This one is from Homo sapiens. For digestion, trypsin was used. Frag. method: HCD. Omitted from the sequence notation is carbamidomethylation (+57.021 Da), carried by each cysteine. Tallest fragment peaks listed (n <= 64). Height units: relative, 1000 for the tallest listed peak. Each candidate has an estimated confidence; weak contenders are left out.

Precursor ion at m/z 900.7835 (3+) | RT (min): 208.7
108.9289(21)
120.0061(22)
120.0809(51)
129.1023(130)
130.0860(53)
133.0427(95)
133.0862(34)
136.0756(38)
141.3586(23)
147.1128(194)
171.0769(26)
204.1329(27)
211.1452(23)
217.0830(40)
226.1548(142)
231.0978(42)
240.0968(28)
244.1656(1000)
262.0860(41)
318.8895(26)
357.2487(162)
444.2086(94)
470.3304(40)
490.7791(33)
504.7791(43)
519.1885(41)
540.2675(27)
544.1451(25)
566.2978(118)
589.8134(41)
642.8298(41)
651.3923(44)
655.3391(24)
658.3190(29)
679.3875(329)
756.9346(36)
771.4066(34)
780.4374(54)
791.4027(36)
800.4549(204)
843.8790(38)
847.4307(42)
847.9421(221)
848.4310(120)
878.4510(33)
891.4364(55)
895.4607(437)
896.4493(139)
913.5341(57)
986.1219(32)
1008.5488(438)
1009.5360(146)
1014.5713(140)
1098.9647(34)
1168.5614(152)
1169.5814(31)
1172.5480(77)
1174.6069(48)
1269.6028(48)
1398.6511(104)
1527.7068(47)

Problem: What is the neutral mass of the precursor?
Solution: Subtract 1.00728 from the m/z and multiply the result by 3: 2699.329 Da.

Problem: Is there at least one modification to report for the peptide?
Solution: Yes, it is modified: cyclisation to pyroglutamate on the N-terminus.

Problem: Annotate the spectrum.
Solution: 147.11 -> y1, 244.17 -> y2, 357.25 -> y3, 470.33 -> y4, 800.45 -> y7, 913.53 -> y8, 1014.57 -> y9, 1174.61 -> y10, 566.30 -> b5, 679.39 -> b6, 780.44 -> b7, 895.46 -> b8, 1008.55 -> b9, 504.78 -> b9^2, 1168.56 -> b10, 1269.60 -> b11, 1398.65 -> b12, 843.88 -> b14^2, 1172.55 -> b20^2, 129.10 -> y1-H2O, 130.09 -> y1-NH3, 226.15 -> y2-H2O, 642.83 -> y11-H2O^2, 878.45 -> b8-NH3, 651.39 -> a6, 211.15 -> internal LP, 217.08 -> internal TD, 231.10 -> internal TE, 262.09 -> internal CT, 444.21 -> internal LSDQ, 519.19 -> internal CTEQ, 133.04 -> imm C(cam)

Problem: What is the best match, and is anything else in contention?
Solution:
  [Gln->pyro-Glu]-QARNLITDICTEQCTLSDQLLPK: high

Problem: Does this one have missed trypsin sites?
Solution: The peptide has 1, after R3.

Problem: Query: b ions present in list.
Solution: b5, b6, b7, b8, b9, b10, b11, b12, b14 and b20.